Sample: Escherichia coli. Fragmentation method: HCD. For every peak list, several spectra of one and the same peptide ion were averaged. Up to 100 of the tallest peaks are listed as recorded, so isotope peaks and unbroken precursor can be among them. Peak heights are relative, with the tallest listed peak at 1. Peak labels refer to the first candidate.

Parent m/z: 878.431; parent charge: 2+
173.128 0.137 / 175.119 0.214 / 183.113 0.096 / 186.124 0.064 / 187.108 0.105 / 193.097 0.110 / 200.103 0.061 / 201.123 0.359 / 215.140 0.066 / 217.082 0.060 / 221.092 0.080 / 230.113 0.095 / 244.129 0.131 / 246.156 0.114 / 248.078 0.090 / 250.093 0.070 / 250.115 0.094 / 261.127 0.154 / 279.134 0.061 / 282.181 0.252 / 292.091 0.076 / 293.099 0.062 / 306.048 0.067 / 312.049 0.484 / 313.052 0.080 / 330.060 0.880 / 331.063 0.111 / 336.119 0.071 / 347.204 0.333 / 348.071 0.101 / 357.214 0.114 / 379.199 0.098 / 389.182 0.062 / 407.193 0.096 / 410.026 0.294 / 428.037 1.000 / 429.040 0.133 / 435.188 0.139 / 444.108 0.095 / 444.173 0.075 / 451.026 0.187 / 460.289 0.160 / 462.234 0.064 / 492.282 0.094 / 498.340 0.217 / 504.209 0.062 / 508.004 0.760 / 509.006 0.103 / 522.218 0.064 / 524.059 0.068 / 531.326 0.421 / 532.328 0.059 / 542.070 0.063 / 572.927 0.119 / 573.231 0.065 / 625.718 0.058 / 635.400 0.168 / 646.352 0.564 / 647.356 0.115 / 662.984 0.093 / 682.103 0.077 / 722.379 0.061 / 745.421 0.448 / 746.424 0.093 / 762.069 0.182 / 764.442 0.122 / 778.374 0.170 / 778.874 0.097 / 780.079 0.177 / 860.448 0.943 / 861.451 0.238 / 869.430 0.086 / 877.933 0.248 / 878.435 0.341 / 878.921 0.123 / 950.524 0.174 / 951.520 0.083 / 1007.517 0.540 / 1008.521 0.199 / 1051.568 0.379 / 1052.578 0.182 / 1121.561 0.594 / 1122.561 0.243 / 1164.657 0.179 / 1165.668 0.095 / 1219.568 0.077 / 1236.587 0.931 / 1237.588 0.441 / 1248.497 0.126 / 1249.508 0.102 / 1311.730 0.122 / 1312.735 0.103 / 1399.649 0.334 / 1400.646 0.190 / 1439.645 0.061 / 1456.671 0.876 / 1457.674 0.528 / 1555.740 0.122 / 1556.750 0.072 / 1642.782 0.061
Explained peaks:
m/z 175.119: y1 +R
m/z 246.156: y2 +A
m/z 347.204: y3 +T
m/z 460.289: y4 +L
m/z 531.326: y5 +A
m/z 646.352: y6 +D
m/z 745.421: y7 +V
m/z 860.448: y8 +D
m/z 1007.517: y9 +F
m/z 1121.561: y10 +N
m/z 1236.587: y11 +D
m/z 1399.649: y12 +Y
m/z 1456.671: y13 +G
m/z 1555.740: y14 +V
m/z 778.374: y14^2
m/z 1642.782: y15 +S
m/z 201.123: b2 +IS
m/z 357.214: b4 +VG
m/z 1219.568: y11-17
m/z 1439.645: y13-17
m/z 183.113: b2-18
m/z 282.181: b3-18
m/z 173.128: a2
m/z 869.430: precursor-18^2
m/z 878.435: precursor^2
m/z 187.108: internal SV
m/z 193.097: internal GY-28
m/z 215.140: internal LT
m/z 221.092: internal GY
m/z 244.129: internal SVG
m/z 336.119: internal GYD
m/z 407.193: internal SVGY
m/z 435.188: internal VGYD
m/z 532.328: y5+i
m/z 647.356: y6+i
m/z 746.424: y7+i
m/z 778.874: y14^2+i
m/z 861.451: y8+i
m/z 1008.521: y9+i
m/z 1122.561: y10+i
m/z 1237.588: y11+i
m/z 1400.646: y12+i
m/z 1457.674: y13+i
m/z 1556.750: y14+i
Ranked matches:
1. ISVGYDNFDVDALTAR (confidence 0.99)
Calculated mass: 1754.8475 Da
Intensity explained: 56%
Bond coverage: 15 of 15
Source protein: Glyoxylate/hydroxypyruvate reductase B (ghrB, P37666)
Residues: 73-88
Species: Escherichia coli
Order taken from the database: none